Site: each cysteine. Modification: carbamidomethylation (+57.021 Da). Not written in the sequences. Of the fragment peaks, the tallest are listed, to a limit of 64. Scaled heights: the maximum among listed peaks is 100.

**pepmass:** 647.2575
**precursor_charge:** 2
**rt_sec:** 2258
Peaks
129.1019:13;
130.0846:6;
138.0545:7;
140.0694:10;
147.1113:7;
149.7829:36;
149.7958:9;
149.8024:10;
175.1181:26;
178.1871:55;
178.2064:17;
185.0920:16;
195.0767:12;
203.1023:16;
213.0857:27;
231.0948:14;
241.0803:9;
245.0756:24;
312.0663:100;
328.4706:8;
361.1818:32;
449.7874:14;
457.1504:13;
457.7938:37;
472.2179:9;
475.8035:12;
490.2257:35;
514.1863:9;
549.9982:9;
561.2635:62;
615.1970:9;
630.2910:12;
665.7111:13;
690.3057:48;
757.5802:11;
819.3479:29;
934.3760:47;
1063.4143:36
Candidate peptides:
1) ETEDEEAEADR [firm]
Chemical formula: C49H76N14O27
Explained intensity: 47%
Backbone bonds with an ion: 8 of 10
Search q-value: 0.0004
Taxon: Homo sapiens
Residues the ladder does not order: E1-T2, A9-D10
Annotation:
  175.1181 y1+
  203.1023 a2+
  213.0857 b2-H2O+
  231.0948 b2+
  245.0756 internal-ED
  361.1818 y3+
  472.2179 y4-H2O+
  490.2257 y4+
  561.2635 y5+
  690.3057 y6+
  819.3479 y7+
  934.3760 y8+
  1063.4143 y9+

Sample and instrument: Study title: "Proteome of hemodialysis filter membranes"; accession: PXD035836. Species of origin: Homo sapiens. Recorded for this sample: material: hemodialysis membrane eluate; clinical group: end stage renal disease; treatment: hemodialysis; extract: chaotropic buffer elution; method: Orbitrap Fusion Lumos. Peptides were generated by digestion with trypsin. Fragmentation was done with HCD.